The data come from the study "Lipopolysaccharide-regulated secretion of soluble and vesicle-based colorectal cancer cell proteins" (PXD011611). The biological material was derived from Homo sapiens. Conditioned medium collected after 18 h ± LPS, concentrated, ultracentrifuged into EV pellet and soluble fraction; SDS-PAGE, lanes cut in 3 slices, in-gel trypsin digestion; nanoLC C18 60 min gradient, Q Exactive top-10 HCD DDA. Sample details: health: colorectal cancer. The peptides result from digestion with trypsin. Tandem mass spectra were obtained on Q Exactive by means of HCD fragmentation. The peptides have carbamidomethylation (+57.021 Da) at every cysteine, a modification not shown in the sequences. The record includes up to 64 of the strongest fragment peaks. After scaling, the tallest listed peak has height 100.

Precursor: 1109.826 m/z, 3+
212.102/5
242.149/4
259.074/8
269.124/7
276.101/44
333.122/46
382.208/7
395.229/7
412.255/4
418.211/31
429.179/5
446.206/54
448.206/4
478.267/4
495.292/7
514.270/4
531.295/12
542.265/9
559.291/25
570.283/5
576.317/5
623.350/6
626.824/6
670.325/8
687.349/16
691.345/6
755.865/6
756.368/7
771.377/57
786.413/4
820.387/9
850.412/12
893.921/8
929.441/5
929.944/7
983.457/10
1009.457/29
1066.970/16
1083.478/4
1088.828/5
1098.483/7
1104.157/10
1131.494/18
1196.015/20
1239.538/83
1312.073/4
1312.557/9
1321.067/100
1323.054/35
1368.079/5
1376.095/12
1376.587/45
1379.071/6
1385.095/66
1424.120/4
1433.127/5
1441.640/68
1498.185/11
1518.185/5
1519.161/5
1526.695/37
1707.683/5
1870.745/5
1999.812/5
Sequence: M(ox)QGLLQYSEEDCAFEEEIRPDGYNVYR
Conf.: confident
Other candidates: none found
Calculated mass: 3326.4496 Da
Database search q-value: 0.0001
Source protein: Fibroblast growth factor 19 (FGF19, O95750)
Species: Homo sapiens
Annotated peaks:
| m/z | ion |
|---|---|
| 212.10 | b2-CH4SO |
| 242.15 | int. LQ |
| 259.07 | b2-NH3 |
| 269.12 | b3-CH4SO |
| 276.10 | b2 |
| 333.12 | b3 |
| 382.21 | b4-CH4SO |
| 412.26 | int. QGLL |
| 418.21 | a4 |
| 429.18 | b4-NH3 |
| 446.21 | b4 |
| 495.29 | b5-CH4SO |
| 531.30 | a5 |
| 542.27 | b5-NH3 |
| 559.29 | b5 |
| 570.28 | y9^2+ |
| 623.35 | b6-CH4SO |
| 626.82 | y10^2+ |
| 670.33 | b6-NH3 |
| 687.35 | b6 |
| 691.35 | y11^2+ |
| 755.87 | y12^2+ |
| 756.37 | y12^2+ isotope |
| 771.38 | y6 |
| 786.41 | b7-CH4SO |
| 820.39 | y13^2+ |
| 850.41 | b7 |
| 893.92 | y14^2+ |
| 929.44 | y15^2+ |
| 929.94 | y15^2+ isotope |
| 983.46 | y8 |
| 1009.46 | y16^2+ |
| 1066.97 | y17^2+ |
| 1104.16 | precursor-NH3^3+ |
| 1131.49 | y18^2+ |
| 1196.02 | y19^2+ |
| 1239.54 | y20^2+ |
| 1312.56 | y21-NH3^2+ |
| 1321.07 | y21^2+ |
| 1376.10 | y22-H2O^2+ |
| 1376.59 | y22-NH3^2+ |
| 1385.10 | y22^2+ |
| 1433.13 | y23-NH3^2+ |
| 1441.64 | y23^2+ |
| 1498.19 | y24^2+ |
| 1526.70 | y25^2+ |